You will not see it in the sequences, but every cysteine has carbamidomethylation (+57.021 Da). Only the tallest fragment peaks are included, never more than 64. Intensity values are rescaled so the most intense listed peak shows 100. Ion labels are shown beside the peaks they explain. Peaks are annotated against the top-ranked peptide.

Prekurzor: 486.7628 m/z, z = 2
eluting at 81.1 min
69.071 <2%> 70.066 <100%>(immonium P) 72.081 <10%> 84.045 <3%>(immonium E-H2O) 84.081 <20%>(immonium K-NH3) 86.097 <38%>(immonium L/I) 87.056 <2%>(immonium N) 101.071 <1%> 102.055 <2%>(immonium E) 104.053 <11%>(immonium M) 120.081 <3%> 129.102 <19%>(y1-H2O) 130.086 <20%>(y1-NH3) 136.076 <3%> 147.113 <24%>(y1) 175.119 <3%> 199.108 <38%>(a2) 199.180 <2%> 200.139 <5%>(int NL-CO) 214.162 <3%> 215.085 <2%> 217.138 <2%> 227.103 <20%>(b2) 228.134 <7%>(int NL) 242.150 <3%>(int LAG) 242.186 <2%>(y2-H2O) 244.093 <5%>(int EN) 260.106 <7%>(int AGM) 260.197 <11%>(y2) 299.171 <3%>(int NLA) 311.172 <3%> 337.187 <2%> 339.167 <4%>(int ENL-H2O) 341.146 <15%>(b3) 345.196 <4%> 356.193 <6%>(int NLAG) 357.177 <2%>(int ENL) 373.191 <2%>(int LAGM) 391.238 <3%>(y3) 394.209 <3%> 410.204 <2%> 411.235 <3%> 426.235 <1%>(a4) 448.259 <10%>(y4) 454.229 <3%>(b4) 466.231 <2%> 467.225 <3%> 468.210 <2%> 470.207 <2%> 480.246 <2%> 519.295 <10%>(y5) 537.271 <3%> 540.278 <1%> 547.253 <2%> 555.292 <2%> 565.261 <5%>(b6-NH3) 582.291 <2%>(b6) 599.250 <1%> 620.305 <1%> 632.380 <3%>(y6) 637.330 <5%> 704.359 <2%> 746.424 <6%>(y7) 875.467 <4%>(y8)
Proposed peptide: PENLAGMIK
Reliability: confident
Other contenders: none close
Formula: C42H73N11O13S; Monoisotopic mass: 971.5110 Da; Precursor error: +0.0 ppm; Intensity explained: 85%; Bond coverage: 8 of 8; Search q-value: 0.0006; Termini: one end was not made by the enzyme; Residues whose order the peaks leave open: none

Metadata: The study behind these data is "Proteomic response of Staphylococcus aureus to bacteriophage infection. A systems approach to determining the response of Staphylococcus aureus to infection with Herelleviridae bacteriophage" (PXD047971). Derived from Staphylococcus aureus. The sample: strain: SA191REV (sequence type 239); material: cells; medium: LB. The protease used was trypsin. Acquisition instrument: Q Exactive HF.